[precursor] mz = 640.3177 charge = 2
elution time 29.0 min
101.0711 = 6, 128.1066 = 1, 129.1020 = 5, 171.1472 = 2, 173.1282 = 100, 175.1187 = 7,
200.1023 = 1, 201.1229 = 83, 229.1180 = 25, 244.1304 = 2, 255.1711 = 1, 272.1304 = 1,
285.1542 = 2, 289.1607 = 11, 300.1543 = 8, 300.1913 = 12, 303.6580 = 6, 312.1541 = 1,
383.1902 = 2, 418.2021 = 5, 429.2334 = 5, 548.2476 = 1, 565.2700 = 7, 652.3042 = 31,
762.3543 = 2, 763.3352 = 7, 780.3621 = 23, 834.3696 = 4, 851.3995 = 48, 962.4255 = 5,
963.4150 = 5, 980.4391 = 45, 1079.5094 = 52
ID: TVVEAQSFENR
Certainty: 99%
Runners-up: none close
PTMs: none
Molecular formula: C54H86N16O20
Calculated monoisotopic mass: 1278.6204 Da
Precursor mass error: +0.3 ppm
Share of listed intensity explained: 95%
Cleavages seen: 9 of 10
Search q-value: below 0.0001
Measured neutral mass: 1278.621 Da
Residues whose order the peaks leave open: T1-V2
Assigned peaks: immonium Q 101.0711; a2 173.1282; y1 175.1187; internal AQ 200.1023; b2 201.1229; internal VE 229.1180; y2 289.1607; internal VEA 300.1543; b3 300.1913; y3 418.2021; b4 429.2334; y4-NH3 548.2476; y4 565.2700; y5 652.3042; y6-H2O 762.3543; y6-NH3 763.3352; y6 780.3621; y7-NH3 834.3696; y7 851.3995; y8-H2O 962.4255; y8-NH3 963.4150; y8 980.4391; y9 1079.5094

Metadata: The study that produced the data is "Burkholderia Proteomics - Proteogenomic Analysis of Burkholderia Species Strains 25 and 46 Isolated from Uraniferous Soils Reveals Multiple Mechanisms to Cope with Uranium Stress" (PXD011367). The sample comes from Burkholderia sp. H5.7(2011). Sample details: strain: SRS-46; genome: SAMN08567954; material: cells; treatment: untreated (no uranium); dose: 0 µM uranium; time: 1 day; medium: 4 M medium with 0.04% yeast extract. The digestion used trypsin. Spectra were acquired on Q Exactive.